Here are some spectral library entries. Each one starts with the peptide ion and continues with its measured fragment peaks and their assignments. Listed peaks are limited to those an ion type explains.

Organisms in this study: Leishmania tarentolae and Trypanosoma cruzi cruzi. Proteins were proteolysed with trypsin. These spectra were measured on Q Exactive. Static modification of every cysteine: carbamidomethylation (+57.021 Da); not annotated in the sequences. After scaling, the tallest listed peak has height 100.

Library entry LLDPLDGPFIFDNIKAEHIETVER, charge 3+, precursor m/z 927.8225
    199.180: 38 [a2]
    211.143: 10 [int PL]
    213.086: 10 [int DP]
    227.175: 18 [b2]
    302.150: 6 [int GPF]
    304.162: 5 [y2]
    308.160: 4 [y5-H2O++]
    326.170: 36 [int LDP]
    342.201: 19 [b3]
    383.192: 6 [int PLDG]
    417.176: 4 [int DGPF]
    439.254: 5 [b4]
    441.197: 12 [int DPLD]
    504.279: 10 [y4]
    606.321: 9 [y10++]
    627.314: 5 [int PLDGPF]
    633.318: 15 [y5]
    667.359: 4 [b6]
    706.375: 3 [b7-H2O]
    719.882: 8 [y12++]
    746.407: 11 [y6]
    777.399: 7 [y13++]
    814.088: 48 [y21+++]
    850.933: 33 [y14++]
    883.465: 17 [y7]
    907.472: 13 [y15++]
    981.013: 7 [y16++]
    1012.503: 12 [y8]
    1029.536: 52 [y17++]
    1049.534: 7 [y18-NH3++]
    1058.048: 100 [y18++]
    1083.540: 32 [y9]
    1106.555: 8 [y19-H2O++]
    1115.557: 73 [y19++]
    1172.100: 21 [y20++]
    1211.632: 33 [y10]
    1220.634: 56 [y21++]
    1269.639: 7 [y22-NH3++]
    1278.151: 15 [y22++]
    1324.721: 4 [y11]
    1438.766: 12 [y12]
    1553.779: 11 [y13]
    1700.856: 23 [y14]
    1813.937: 4 [y15]
Posterior probability: 99%

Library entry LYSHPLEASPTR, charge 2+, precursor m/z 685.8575
    110.071: 28 [Imm-H]
    136.076: 6 [Imm-Y]
    175.119: 3 [y1]
    197.103: 12 [int SH-CO]
    207.088: 2 [int SH-H2O]
    225.098: 14 [int SH]
    235.119: 3 [int HP]
    249.159: 10 [a2]
    277.154: 4 [b2]
    356.193: 2 [b6++]
    364.184: 2 [b3]
    373.218: 3 [y3]
    388.159: 2 [int YSH]
    435.738: 5 [y8++]
    460.249: 4 [y4]
    473.249: 13 [a4]
    483.234: 5 [b4-H2O]
    495.260: 8 [y9-H2O++]
    501.244: 8 [b4]
    504.266: 10 [y9++]
    531.289: 7 [y5]
    547.782: 9 [y10++]
    629.315: 4 [y11++]
    660.332: 7 [y6]
    676.852: 3 [precursor-H2O++]
    773.410: 7 [y7]
    840.416: 2 [b7]
    853.439: 2 [y8-NH3]
    870.465: 100 [y8]
    1007.518: 5 [y9]
    1094.558: 13 [y10]
Posterior probability: 99%

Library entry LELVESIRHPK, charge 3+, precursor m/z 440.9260
    101.108: 4 [Imm-K]
    102.055: 18 [Imm-E]
    110.072: 7 [Imm-H]
    129.102: 21 [y1-H2O]
    147.113: 12 [y1]
    185.165: 40 [int LV-CO]
    201.123: 3 [int SI]
    213.159: 15 [int LV]
    215.139: 100 [a2]
    225.123: 3 [b2-H2O]
    226.155: 16 [y2-H2O]
    229.118: 4 [int VE]
    243.134: 56 [b2]
    244.165: 58 [y2]
    342.201: 3 [int ELV]
    381.224: 5 [y3]
    433.746: 6 [y7++]
    483.282: 14 [y8++]
    530.819: 4 [y9-H2O++]
    537.326: 5 [y4]
    539.822: 31 [y9++]
    595.337: 9 [y10-H2O++]
    604.344: 21 [y10++]
    650.406: 4 [y5]
    737.440: 18 [y6]
    848.474: 6 [y7-H2O]
    849.465: 5 [y7-NH3]
    866.484: 35 [y7]
    965.546: 15 [y8]
Posterior probability: 99%

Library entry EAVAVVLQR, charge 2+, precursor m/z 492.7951
    72.081: 100 [Imm-V]
    84.045: 11 [Imm-E-H2O]
    86.097: 26 [Imm-L/I]
    143.117: 15 [int AV-CO]
    171.113: 12 [int AV]
    173.092: 27 [a2]
    175.119: 21 [y1]
    201.086: 30 [b2]
    282.143: 16 [b3-H2O]
    300.154: 9 [b3]
    416.262: 11 [y3]
    515.329: 31 [y4]
    614.397: 25 [y5]
    685.436: 32 [y6]
Posterior probability: 99%